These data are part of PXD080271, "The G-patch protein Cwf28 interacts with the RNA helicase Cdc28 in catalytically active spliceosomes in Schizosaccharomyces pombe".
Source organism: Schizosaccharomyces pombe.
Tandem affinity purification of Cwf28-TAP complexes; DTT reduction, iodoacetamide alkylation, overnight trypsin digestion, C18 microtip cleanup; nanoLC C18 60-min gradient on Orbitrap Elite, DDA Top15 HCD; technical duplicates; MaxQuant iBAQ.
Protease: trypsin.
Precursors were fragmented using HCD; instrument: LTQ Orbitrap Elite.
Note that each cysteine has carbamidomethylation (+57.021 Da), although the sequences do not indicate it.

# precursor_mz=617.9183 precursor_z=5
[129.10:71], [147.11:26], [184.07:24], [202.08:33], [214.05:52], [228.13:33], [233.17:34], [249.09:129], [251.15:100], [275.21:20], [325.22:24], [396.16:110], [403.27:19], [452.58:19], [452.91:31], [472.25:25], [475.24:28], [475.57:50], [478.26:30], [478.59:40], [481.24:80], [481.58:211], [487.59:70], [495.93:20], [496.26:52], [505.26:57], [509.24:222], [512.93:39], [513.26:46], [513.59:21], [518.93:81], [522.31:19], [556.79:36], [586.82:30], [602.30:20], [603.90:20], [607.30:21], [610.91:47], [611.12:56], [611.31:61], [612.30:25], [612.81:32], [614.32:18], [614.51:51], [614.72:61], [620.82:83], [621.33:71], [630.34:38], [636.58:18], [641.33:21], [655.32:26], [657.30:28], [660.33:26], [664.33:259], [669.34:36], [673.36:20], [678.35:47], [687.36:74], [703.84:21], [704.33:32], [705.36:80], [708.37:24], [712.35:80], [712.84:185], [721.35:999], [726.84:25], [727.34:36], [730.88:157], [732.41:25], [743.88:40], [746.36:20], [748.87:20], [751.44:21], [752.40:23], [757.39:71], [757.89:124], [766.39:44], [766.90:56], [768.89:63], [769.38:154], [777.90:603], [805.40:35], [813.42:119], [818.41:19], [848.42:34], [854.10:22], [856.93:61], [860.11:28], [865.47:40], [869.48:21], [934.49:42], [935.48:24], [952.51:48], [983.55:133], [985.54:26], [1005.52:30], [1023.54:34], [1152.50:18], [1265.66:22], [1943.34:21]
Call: TM(+15.99)FLPVKPLESNSALNSQNEHTEVQKK
Match confidence: 99%
Modified residues: oxidation on M2
Elemental formula: C133H217N37O45S
Precursor error: +0.0 ppm
Backbone bonds with an ion: 18 of 26
Source protein: Pre-mRNA-splicing factor cwf28 (cwf28, O43031)
Protein positions: 248-274
Observed mass: 3084.555 Da
Order not shown by the fragments: T1-M2, P5-V6, K7-L9, N19-E20, H21-V24
Annotated peaks:
- y12^2, 721.35
- y13^2, 777.90
- y11^2, 664.33
- b4, 509.24
- y12-17^2, 712.84
- b13^2, 730.88
- y13-17^2, 769.38
- b2, 249.09
- b14-17^2, 757.89
- y14^2, 813.42
- b3, 396.16
- y10^2, 620.82
- y13^3, 518.93
- b6, 705.36
- y12^3, 481.24
- y12-18^2, 712.35
- b12^2, 687.36
- b14-18^2, 757.39
- b11-18^2, 621.33
- y1-18, 129.10
- y13-18^2, 768.89
- precursor-17^5 13C, 614.72
- y15^2, 856.93
- precursor-17^5, 614.51
- b12-18^2, 678.35
- b14^2, 766.39
- b11^2, 630.34
- y9^2, 556.79
- y15-17^2, 848.42
- internal SN, 202.08
- internal LN, 228.13
- b10^2, 586.82
- y11-18^2, 655.32
- y1, 147.11
- y10-17^2, 612.30
- internal SN-18, 184.07
- internal PVK, 325.22
- y7, 869.48
- y2, 275.21
- y3, 403.27
- b9^2, 522.31
- precursor-18^5, 614.32